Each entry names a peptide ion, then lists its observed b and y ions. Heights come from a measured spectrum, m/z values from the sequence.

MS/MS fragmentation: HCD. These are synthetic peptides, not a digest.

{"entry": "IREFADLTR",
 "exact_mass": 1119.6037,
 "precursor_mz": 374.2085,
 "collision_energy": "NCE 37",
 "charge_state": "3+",
 "mzs": [175.1190,195.1290,200.1212,270.1924,276.1666,389.2507,399.2350,504.2776,546.3035,575.3148,617.3406,732.3675],
 "intensities": [854,24,16,430,999,989,821,846,576,146,92,240],
 "label": ["y1","y3++","b3++","b2","y2","y3","b3","y4","b4","y5","b5","b6"]}

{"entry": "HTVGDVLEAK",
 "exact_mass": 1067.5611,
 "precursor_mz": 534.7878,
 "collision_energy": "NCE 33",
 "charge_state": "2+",
 "mzs": [147.1128,218.1499,239.1139,338.1823,347.1925,460.2766,510.2307,559.3450,609.2991,722.3832,731.3934,830.4618,851.4258,922.4629,931.5095],
 "intensities": [685,995,999,96,310,264,298,300,651,322,416,826,371,95,800],
 "label": ["y1","y2","b2","b3","y3","y4","b5","y5","b6","b7","y7","y8","b8","b9","y9"]}

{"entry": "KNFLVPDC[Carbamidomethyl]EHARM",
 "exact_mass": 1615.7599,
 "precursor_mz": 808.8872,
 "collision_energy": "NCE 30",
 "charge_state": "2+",
 "mzs": [243.1452,390.2136,503.2976,508.2079,514.2555,602.3661,803.3287,1015.4084,1114.4768,1227.5609,1240.5779,1374.6293,1488.6722],
 "intensities": [57,61,57,28,69,209,158,999,176,106,71,61,33],
 "label": ["b2","b3","b4","y8++","y4","b5","y6","y8","y9","y10","b10","y11","y12"]}

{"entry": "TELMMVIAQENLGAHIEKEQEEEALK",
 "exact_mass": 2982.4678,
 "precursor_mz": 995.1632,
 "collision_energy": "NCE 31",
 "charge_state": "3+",
 "mzs": [147.1128,231.0975,260.1969,331.2340,344.1816,460.2766,475.2221,606.2626,705.3310,718.3618,741.8754,777.3939,805.9047,846.4203,862.4467,876.4446,889.4521,919.4681,983.9894,1048.0188,1069.5347,1083.5374,1103.5579,1140.0793,1189.6135,1232.6005,1255.1338,1320.6541,1345.6846,1482.7434,1610.8020],
 "intensities": [85,999,59,159,902,127,342,165,119,55,75,45,56,112,58,40,62,135,99,108,48,403,89,406,195,140,136,55,72,100,86],
 "label": ["y1","b2","y2","y3","b3","y4","b4","b5","b6","y6","y12++","y13++","y14++","y7","y15++","b16++","b8","y16++","y17++","y18++","b19++","y19++","y9","y20++","y21++","y10","y22++","y23++","y11","y12","y14"]}

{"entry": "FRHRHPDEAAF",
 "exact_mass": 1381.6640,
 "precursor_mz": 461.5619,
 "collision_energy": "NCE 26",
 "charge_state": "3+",
 "mzs": [166.0863,237.1234,304.1768,367.7015,473.7414,538.2626,573.7812,597.3369,609.2997,618.3051],
 "intensities": [338,52,5,18,76,134,438,7,999,6],
 "label": ["y1","y2","b2","b5++","b7++","b8++","b9++","b4","b10++","y10++"]}

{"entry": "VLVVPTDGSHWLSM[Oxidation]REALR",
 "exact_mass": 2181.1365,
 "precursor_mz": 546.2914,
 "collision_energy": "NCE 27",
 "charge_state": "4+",
 "mzs": [175.1190,213.1598,312.2282,411.2966,438.8960,439.7293,486.9139,496.2713,525.2562,558.9387,589.3110,591.2897,624.3124,657.3353,657.8404,701.3564,729.8672,787.3806,837.9045,886.4308,935.9651],
 "intensities": [4,189,80,10,1,4,6,4,7,21,13,999,163,9,8,7,33,53,66,298,14],
 "label": ["y1","b2","b3","b4","y10+++","y7++","y12+++","y8++","y13+++","y14+++","y9++","y15+++","y16+++","y17+++","y10++","y11++","y12++","y13++","y14++","y15++","y16++"]}

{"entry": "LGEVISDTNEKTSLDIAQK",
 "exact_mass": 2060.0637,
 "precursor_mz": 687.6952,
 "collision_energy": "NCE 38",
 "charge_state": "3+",
 "mzs": [147.1128,171.1128,275.1714,300.1554,346.2085,399.2238,459.2926,574.3195,674.3594,687.4036,687.8410,731.8728,774.4356,775.3889,831.9308,875.4833,1003.5782,1549.7704],
 "intensities": [462,874,293,999,452,150,296,160,144,185,167,85,175,249,105,238,90,61],
 "label": ["y1","b2","y2","b3","y3","b4","y4","y5","y12++","y6","b13++","y13++","y7","y14++","y15++","y8","y9","y14"]}